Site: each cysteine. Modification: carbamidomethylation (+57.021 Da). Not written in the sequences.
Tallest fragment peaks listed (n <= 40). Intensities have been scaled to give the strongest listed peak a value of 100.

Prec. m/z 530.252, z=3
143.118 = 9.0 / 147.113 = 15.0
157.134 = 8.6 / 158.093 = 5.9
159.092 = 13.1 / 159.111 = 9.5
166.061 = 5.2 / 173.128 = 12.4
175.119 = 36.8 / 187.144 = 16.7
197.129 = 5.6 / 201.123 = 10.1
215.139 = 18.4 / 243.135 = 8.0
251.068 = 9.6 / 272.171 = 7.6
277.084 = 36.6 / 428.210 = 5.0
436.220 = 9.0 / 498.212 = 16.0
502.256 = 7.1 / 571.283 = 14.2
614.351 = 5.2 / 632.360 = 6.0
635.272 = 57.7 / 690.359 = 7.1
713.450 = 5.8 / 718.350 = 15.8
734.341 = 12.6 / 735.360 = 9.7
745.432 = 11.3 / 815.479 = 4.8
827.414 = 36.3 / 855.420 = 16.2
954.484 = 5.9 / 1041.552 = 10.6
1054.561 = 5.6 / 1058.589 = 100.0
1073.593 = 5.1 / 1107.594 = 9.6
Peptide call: ALDRDFHVHCYR (secure)
Calculated mass: 1587.7365 Da | Explained intensity: 39% | Backbone bonds with an ion: 6 of 11 | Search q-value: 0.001 | Taxon: Homo sapiens | Precursor neutral mass: 1587.734 Da | Peptide ends: one end was not made by the enzyme | Residues the ladder does not order: A1-D5, C10-Y11
Explained peaks:
- a2+, 157.134
- y1-NH3+, 158.093
- y1+, 175.119
- b7++, 428.210
- y3+, 498.212
- b5+, 571.283
- y4+, 635.272
- a6+, 690.359
- b6+, 718.350
- y5+, 734.341
- a7+, 827.414
- b7+, 855.420
- b8+, 954.484

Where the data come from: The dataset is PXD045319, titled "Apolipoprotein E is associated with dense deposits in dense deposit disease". Origin (species): Homo sapiens. The study compares the glomerular proteome of two forms of C3 glomerulopathy, dense deposit disease and C3 glomerulonephritis, to explain why deposits appear dense only in dense deposit disease. Glomeruli were laser-microdissected from kidney biopsies of patient cases and controls and analysed by label-free LC-MS/MS. Protease used: trypsin.